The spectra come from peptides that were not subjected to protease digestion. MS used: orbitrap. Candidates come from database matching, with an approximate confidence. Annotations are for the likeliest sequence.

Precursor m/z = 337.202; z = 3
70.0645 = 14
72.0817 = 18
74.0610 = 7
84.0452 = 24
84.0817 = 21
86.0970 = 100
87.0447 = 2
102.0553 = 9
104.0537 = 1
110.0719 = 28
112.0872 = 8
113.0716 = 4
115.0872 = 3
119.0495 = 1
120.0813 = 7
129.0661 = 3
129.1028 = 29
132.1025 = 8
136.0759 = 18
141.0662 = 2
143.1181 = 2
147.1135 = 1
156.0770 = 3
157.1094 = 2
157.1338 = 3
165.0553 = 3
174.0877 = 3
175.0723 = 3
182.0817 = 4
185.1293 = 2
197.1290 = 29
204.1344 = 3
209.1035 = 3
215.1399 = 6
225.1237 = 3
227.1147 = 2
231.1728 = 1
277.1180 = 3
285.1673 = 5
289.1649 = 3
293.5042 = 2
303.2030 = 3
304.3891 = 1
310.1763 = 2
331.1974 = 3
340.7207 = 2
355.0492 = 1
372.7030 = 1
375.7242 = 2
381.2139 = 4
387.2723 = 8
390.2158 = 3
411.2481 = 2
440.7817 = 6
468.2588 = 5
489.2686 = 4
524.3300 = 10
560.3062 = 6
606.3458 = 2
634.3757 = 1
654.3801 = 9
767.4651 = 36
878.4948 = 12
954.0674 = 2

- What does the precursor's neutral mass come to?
  The m/z less the proton mass (1.00728), all multiplied by 3, is 1008.584 Da.

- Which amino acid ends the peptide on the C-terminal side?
  L/I = leucine or isoleucine.

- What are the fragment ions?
  132.1025 = y1, 231.1728 = y2, 387.2723 = y3, 524.3300 = y4, 340.7207 = y5++, 767.4651 = y6, 440.7817 = y7++, 390.2158 = b6++, 878.4948 = b7, 375.7242 = y6-NH3++, 225.1237 = b2-H2O, 468.2588 = b4-H2O, 381.2139 = b6-H2O++, 102.0553 = a1, 215.1399 = a2, 331.1974 = precursor-H2O+++, 72.0817 = Imm-V, 84.0452 = Imm-E-H2O, 86.0970 = Imm-L/I, 110.0719 = Imm-H, 112.0872 = Imm-R-NH3

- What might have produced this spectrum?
    ELSRHRVL [almost certain, 99%]

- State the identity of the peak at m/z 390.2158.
  The annotation at m/z 390.2158 is b6++, which stands for the first 6 residues (ELSRHR), charge 2+.

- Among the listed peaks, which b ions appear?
  b6 and b7.